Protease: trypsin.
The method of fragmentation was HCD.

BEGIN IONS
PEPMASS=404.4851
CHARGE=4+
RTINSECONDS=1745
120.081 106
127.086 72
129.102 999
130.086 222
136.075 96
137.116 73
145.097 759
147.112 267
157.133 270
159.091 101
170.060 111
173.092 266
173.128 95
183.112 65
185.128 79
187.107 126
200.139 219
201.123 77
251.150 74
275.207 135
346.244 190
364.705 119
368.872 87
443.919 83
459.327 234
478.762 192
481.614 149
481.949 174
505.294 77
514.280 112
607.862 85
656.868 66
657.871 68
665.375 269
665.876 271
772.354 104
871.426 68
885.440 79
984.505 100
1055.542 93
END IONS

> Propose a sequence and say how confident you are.
TALDDRKEGAVLAKK (0.99)

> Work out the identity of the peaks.
y1-H2O	129.10
a2	145.10
y12++ isotope	665.88
internal AL-CO	157.13
y12++	665.38
y1	147.11
b2	173.09
y4	459.33
y1-NH3	130.09
internal AK	200.14
y3	346.24
y13+++ isotope	481.95
y13+++	481.61
y2	275.21
y11++	607.86
y12+++	443.92
internal AL	185.13
y14+++	505.29
y12-NH3++	656.87

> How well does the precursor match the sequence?
The m/z calculates to 404.4848, so the error is +0.8 ppm.

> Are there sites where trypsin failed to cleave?
The peptide has 3, after R6, K7 and K14.

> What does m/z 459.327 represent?
m/z 459.327 is labelled y4, which refers to the last 4 residues (LAKK), charge 1+.

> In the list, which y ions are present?
y1, y2, y3, y4, y11, y12, y13 and y14.